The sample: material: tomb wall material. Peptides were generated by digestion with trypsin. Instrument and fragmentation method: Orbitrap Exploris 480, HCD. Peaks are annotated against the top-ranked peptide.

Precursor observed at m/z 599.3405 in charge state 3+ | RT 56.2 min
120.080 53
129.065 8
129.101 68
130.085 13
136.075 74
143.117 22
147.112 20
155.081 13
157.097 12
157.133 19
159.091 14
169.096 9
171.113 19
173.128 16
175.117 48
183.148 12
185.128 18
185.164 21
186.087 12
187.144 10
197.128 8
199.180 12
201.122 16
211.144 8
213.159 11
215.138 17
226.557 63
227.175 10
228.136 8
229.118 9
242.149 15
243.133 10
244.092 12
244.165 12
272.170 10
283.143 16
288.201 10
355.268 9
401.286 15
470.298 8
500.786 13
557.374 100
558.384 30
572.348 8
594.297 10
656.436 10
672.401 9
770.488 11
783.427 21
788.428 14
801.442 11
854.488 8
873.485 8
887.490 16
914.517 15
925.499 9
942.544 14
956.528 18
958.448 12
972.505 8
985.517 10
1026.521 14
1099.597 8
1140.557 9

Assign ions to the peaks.
175.117 = y1 +R; 557.374 = y5; 656.436 = y6 +V; 770.488 = y7 +N; 942.544 = y9 +GD; 355.268 = b3 +KLL; 470.298 = b4 +D; 783.427 = b7 +QGQ; 854.488 = b8 +A; 1026.521 = b10 +GD; 1140.557 = b11 +N; 925.499 = y9-NH3; 244.092 = int. AGD

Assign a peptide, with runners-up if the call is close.
KLLDQGQAGDNVGLLVR (confident, 99%)

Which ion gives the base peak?
The ion y5 accounts for m/z 557.374: the last 5 residues (GLLVR), charge 1+.

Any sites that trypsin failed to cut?
Missed after K1; count 1.

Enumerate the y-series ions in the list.
y1, y5, y6, y7 and y9.

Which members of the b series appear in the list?
b3, b4, b7, b8, b10 and b11.